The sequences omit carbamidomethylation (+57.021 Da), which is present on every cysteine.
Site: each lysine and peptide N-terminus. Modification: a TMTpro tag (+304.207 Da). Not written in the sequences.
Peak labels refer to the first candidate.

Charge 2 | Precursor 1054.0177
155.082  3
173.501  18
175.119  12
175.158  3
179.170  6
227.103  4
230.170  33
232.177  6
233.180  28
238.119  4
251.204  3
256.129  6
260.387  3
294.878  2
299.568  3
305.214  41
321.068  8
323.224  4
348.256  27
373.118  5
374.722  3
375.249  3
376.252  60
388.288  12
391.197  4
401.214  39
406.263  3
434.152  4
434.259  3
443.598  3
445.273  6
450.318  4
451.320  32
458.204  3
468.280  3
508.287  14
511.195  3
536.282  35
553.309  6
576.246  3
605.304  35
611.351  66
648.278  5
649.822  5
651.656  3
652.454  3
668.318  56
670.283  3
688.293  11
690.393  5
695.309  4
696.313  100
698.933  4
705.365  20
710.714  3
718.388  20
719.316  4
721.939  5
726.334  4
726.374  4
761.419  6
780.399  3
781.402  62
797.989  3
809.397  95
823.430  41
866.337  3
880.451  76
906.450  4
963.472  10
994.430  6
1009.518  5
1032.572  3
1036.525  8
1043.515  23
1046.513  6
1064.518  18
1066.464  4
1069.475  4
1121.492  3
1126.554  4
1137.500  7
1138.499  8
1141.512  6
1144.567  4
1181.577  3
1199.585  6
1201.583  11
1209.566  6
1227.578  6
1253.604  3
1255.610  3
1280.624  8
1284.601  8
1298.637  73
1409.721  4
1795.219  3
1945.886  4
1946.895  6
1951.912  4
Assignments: y1 +K (451.320), y2 +C (611.351), y3 +D (726.374), y4 +P (823.430), y5 +G (880.451), y6 +Y (1043.515), y7 +T (1144.567), y8 +G (1201.583), y9 +P (1298.637), y9++ (649.822), b1 +A (376.252), b2 +C (536.282), b3 +C (696.313), b4 +L (809.397), b5 +P (906.450), b6 +G (963.472), b7 +T (1064.518), b8 +Y (1227.578), b9 +G (1284.601), y7-H2O (1126.554), y9-H2O (1280.624), b7-H2O (1046.513), b8-H2O (1209.566), a1 (348.256), a2 (508.287), a3 (668.318), a4 (781.402), a7 (1036.525), a8 (1199.585), int. PG (155.082), int. PGT-H2O (238.119), int. PGT (256.129), int. CC (321.068), int. PDC (373.118), int. CCL (434.152), cleaved tag (305.214)
Sequence: ACCLPGTYGPDCK
Certainty: secure
Lower-ranked matches: none close
Modified residues: only the fixed ones | Precursor error: +0.7 ppm | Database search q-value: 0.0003 | From protein: Protein disulfide isomerase Creld2 (Creld2, Q4G063) | Protein positions: 123-135 | Residues whose order the peaks leave open: none

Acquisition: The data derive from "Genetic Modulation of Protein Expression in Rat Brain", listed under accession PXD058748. The sample was taken from Rattus norvegicus. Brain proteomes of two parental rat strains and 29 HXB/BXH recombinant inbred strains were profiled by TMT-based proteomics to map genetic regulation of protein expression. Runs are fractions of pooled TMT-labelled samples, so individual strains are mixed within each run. Experimental condition: material: whole brain. The proteins underwent trypsin digestion. Spectra were acquired by HCD fragmentation; the instrument was Orbitrap Fusion.